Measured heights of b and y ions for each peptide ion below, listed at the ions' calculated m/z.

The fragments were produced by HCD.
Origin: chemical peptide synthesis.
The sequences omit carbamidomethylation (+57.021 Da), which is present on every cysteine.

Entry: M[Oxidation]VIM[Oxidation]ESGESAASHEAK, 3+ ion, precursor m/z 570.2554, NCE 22
- 147.113;1 y1
- 218.150;6 y2
- 247.111;20 b2
- 286.145;1 y5 2+
- 321.664;2 y6 2+
- 357.182;2 y7 2+
- 360.195;9 b3
- 400.698;7 y8 2+
- 465.220;1 y9 2+
- 484.251;1 y4
- 493.731;1 y10 2+
- 507.231;3 b4
- 537.247;7 y11 2+
- 571.283;5 y5
- 601.768;5 y12 2+
- 636.273;2 b5
- 642.321;7 y6
- 675.286;35 y13 2+
- 713.358;4 y7
- 723.305;3 b6
- 731.828;100 y14 2+
- 746.308;9 b14 2+
- 781.362;8 y15 2+
- 800.390;6 y8
- 909.369;3 b8

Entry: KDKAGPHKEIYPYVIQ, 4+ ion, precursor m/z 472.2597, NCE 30
- 147.076;100 y1
- 244.129;5 b2
- 260.160;16 y2
- 367.701;1 b7 2+
- 372.224;2 b3
- 423.231;3 b11 3+
- 431.748;1 b8 2+
- 443.261;3 b4
- 455.582;33 b12 3+
- 462.919;3 y11 3+
- 496.270;3 b9 2+
- 500.283;3 b5
- 509.937;37 b13 3+
- 542.959;25 b14 3+
- 552.812;7 b10 2+
- 619.345;3 y5
- 634.343;30 b11 2+
- 682.870;15 b12 2+
- 693.874;17 y11 2+
- 734.394;4 b7
- 757.904;3 y13 2+
- 764.401;96 b13 2+
- 813.936;63 b14 2+
- 821.951;3 y14 2+
- 1104.616;3 b10
- 1267.679;7 b11

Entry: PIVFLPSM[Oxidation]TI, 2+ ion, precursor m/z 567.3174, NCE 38
- 132.102;24 y1
- 211.144;100 b2
- 233.150;37 y2
- 310.213;78 b3
- 380.185;5 y3
- 457.281;63 b4
- 467.217;2 y4
- 564.270;23 y5
- 570.365;40 b5
- 667.418;3 b6
- 677.354;2 y6
- 754.450;2 b7

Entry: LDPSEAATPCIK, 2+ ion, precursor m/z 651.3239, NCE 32
- 147.113;22 y1
- 229.118;16 b2
- 260.197;6 y2
- 517.280;69 y4
- 537.268;100 y10 2+
- 542.246;5 b5
- 618.328;27 y5
- 689.365;38 y6
- 760.402;51 y7
- 785.368;4 b8
- 889.445;42 y8
- 976.477;66 y9
- 1073.530;21 y10
- 1188.557;4 y11

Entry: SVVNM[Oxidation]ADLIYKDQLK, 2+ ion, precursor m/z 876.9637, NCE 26
- 147.113;25 y1
- 187.108;64 b2
- 260.197;14 y2
- 286.176;27 b3
- 388.255;28 y3
- 400.219;13 b4
- 503.282;32 y4
- 547.254;13 b5
- 631.377;26 y5
- 677.358;12 y11 2+
- 733.319;15 b7
- 734.379;98 y12 2+
- 747.369;10 b13 2+
- 783.913;100 y13 2+
- 794.441;77 y6
- 803.911;9 b14 2+
- 833.448;11 y14 2+
- 846.403;13 b8
- 907.525;38 y7
- 1020.609;45 y8
- 1135.636;48 y9
- 1206.673;49 y10
- 1353.708;11 y11
- 1365.672;9 b12
- 1467.751;29 y12
- 1493.730;10 b13

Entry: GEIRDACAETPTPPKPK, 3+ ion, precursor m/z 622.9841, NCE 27
- 147.113;10 y1
- 187.071;8 b2
- 244.166;18 y2
- 283.687;16 y5 2+
- 382.737;51 y7 2+
- 401.679;4 b7 2+
- 433.261;16 y8 2+
- 437.198;17 b8 2+
- 469.313;7 y4
- 501.719;35 b9 2+
- 552.243;31 b10 2+
- 566.366;75 y5
- 571.283;5 b5
- 667.414;16 y6
- 764.466;100 y7
- 802.351;17 b7
- 865.514;22 y8
- 873.388;26 b8
- 994.557;4 y9
- 1002.431;51 b9
- 1103.479;51 b10
- 1301.579;8 b12

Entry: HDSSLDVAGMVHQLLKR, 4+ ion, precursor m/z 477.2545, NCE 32
- 175.119;12 y1
- 253.093;1 b2
- 303.214;4 y2
- 328.138;4 b6 2+
- 340.125;6 b3
- 342.208;2 y8 3+
- 361.215;5 y9 3+
- 377.672;3 b7 2+
- 384.894;6 y10 3+
- 397.753;30 y6 2+
- 416.298;4 y3
- 417.917;1 y11 3+
- 427.157;10 b4
- 447.288;21 y7 2+
- 512.808;13 y8 2+
- 529.382;8 y4
- 540.241;11 b5
- 541.319;100 y9 2+
- 576.837;90 y10 2+
- 626.371;13 y11 2+
- 655.268;75 b6
- 657.441;14 y5
- 683.885;5 y12 2+
- 754.337;20 b7
- 794.500;15 y6
- 893.568;3 y7

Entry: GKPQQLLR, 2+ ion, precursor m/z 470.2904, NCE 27
- 175.119;4 y1
- 186.124;21 b2
- 283.176;1 b3
- 288.203;1 y2
- 329.206;1 y5 2+
- 377.732;100 y6 2+
- 401.287;2 y3
- 411.235;1 b4
- 441.780;2 y7 2+
- 529.346;8 y4
- 539.294;1 b5
- 652.378;1 b6
- 657.404;5 y5
- 754.457;67 y6
- 765.462;1 b7

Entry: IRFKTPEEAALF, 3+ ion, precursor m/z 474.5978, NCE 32
- 166.086;100 y1
- 270.192;4 b2
- 279.170;7 y2
- 436.753;5 b7 2+
- 501.274;7 b8 2+
- 536.793;31 b9 2+
- 545.356;4 b4
- 572.311;28 b10 2+
- 628.854;3 b11 2+
- 646.404;8 b5
- 743.456;3 b6
- 872.499;7 b7
- 1001.541;4 b8
- 1072.579;3 b9
- 1143.616;5 b10

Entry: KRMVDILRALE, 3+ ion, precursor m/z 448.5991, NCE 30
- 148.060;59 y1
- 208.626;2 b3 2+
- 258.160;7 b4 2+
- 261.145;6 y2
- 285.203;2 b2
- 301.187;3 y5 2+
- 315.673;60 b5 2+
- 332.182;1 y3
- 357.729;4 y6 2+
- 372.215;15 b6 2+
- 416.244;2 b3
- 428.757;2 b7 2+
- 488.283;42 y4
- 506.808;16 b8 2+
- 515.312;9 b4
- 542.326;33 b9 2+
- 598.868;73 b10 2+
- 601.367;100 y5
- 608.348;11 y10 2+
- 630.339;31 b5
- 714.451;36 y6
- 743.423;8 b6
- 829.478;15 y7
- 856.507;1 b7
- 928.546;1 y8

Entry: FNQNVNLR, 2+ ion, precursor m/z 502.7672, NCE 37
- 175.119;56 y1
- 262.119;40 b2
- 288.203;30 y2
- 390.177;6 b3
- 402.246;70 y3
- 501.314;59 y4
- 615.357;94 y5
- 743.416;100 y6
- 857.459;39 y7

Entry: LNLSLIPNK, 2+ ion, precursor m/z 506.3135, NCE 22
- 147.113;12 y1
- 228.134;100 b2
- 261.156;13 y2
- 341.218;21 b3
- 358.208;85 y3
- 428.250;12 b4
- 471.293;29 y4
- 584.377;19 y5
- 654.419;22 b6
- 671.409;68 y6
- 784.493;68 y7